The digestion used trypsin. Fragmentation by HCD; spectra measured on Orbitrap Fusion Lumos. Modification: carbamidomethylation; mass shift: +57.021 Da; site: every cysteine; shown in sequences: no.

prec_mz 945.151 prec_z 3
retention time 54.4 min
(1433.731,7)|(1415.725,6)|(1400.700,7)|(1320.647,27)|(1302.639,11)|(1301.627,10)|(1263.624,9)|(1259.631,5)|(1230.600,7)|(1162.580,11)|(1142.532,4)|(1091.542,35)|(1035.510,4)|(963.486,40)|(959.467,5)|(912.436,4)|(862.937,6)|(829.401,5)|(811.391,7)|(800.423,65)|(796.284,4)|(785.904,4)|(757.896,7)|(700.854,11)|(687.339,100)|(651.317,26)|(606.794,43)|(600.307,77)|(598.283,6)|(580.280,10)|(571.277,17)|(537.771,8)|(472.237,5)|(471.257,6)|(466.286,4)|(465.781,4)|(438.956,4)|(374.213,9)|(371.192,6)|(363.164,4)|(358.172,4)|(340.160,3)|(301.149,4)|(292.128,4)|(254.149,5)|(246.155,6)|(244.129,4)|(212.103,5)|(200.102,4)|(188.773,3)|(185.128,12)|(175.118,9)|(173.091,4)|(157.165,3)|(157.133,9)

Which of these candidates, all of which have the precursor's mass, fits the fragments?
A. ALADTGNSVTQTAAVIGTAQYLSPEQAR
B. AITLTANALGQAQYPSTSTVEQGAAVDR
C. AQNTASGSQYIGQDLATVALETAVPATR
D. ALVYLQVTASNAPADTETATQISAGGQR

A
Matches among the b and y ions: 19 for A, 3 for B, 2 for C and 2 for D.

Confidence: high, 99%
Matched peaks:
y1 +R	175.118
y2 +A	246.155
y3 +Q	374.213
y5 +PE	600.307
y6 +S	687.339
y7 +L	800.423
y8 +Y	963.486
y9 +Q	1091.542
y10 +A	1162.580
y11 +T	1263.624
y12 +G	1320.647
y13 +I	1433.731
b2 +AL	185.128
b4 +AD	371.192
b5 +T	472.237
b9	829.401
b13	1230.600
b14 +A	1301.627
b15 +V	1400.700
y12-H2O	1302.639
y13-H2O	1415.725
y14-H2O 2+	757.896
b9-H2O	811.391
b10-H2O	912.436
b12-NH3	1142.532
a2	157.133
int(TA)	173.091
int(AQ)	200.102
int(TAA)	244.129
int(QY)	292.128
int(NSV)	301.149
int(GNSV)	358.172
int(AQY)	363.164